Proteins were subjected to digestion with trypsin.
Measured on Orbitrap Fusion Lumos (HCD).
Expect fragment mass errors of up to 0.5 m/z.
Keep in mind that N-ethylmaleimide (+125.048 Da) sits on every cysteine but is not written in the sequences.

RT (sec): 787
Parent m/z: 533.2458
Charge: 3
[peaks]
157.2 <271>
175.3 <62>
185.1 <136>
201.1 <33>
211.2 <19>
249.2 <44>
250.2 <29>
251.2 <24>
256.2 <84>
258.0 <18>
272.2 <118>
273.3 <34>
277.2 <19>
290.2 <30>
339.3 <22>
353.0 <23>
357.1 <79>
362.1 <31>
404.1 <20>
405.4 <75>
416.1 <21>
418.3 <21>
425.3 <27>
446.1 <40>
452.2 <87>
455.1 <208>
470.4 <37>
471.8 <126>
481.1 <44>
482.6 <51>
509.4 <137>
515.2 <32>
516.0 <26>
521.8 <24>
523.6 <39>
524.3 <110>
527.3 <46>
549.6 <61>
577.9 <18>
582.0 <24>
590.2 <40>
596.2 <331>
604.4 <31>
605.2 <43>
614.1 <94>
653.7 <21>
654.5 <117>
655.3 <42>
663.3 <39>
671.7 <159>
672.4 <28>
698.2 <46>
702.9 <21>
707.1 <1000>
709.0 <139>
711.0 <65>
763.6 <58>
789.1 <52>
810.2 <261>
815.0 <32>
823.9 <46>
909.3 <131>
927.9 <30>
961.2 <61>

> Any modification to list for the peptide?
No.

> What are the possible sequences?
ALADEHHLEYEDR (99%)

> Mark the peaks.
175.3  y1
290.2  y2
614.1  y9++
671.7  y10++
707.1  y11++
185.1  b2
256.2  b3
272.2  y2-H2O
157.2  a2 or y1-H2O

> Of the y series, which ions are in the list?
y1, y2, y9, y10 and y11.